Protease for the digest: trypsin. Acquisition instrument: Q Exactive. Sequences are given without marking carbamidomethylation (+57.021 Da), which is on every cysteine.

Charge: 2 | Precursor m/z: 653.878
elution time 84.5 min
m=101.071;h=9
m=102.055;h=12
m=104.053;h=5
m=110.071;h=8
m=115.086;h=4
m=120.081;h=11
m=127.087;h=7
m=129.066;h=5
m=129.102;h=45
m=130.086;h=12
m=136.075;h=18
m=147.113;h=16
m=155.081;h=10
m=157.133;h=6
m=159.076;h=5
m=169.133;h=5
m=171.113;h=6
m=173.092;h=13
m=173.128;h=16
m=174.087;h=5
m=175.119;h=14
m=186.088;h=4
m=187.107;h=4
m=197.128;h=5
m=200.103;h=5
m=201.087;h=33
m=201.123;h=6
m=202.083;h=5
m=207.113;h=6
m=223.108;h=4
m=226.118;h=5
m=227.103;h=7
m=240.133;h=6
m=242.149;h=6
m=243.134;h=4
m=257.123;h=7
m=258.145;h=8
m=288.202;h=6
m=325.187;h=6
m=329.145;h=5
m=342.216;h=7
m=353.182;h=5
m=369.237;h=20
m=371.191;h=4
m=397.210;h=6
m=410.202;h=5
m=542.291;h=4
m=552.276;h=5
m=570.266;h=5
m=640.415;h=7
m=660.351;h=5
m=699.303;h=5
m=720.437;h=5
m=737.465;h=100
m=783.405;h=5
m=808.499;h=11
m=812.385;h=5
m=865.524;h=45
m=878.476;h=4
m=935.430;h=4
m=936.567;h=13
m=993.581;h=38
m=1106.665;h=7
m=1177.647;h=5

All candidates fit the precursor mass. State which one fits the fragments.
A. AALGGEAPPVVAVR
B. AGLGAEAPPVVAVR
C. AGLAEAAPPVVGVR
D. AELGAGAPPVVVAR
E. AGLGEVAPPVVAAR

AELGAGAPPVVVAR (D). Ion types: b and y; matched: 5 for A, 7 for B, 4 for C, 11 for D and 3 for E.

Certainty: 0.99
Ions assigned:
175.12 y1
640.42 y6
737.47 y7
369.24 y7++
808.50 y8
865.52 y9
936.57 y10
993.58 y11
1106.67 y12
201.09 b2
371.19 b4
720.44 y7-NH3
353.18 b4-H2O
552.28 b7-H2O
173.09 a2
101.07 int. GA-CO
129.07 int. GA
169.13 int. PV-CO
171.11 int. LG
186.09 int. GAG
197.13 int. PV
200.10 int. AGA
226.12 int. GAP
242.15 int. LGA
243.13 int. EL
257.12 int. GAGA
102.06 E immonium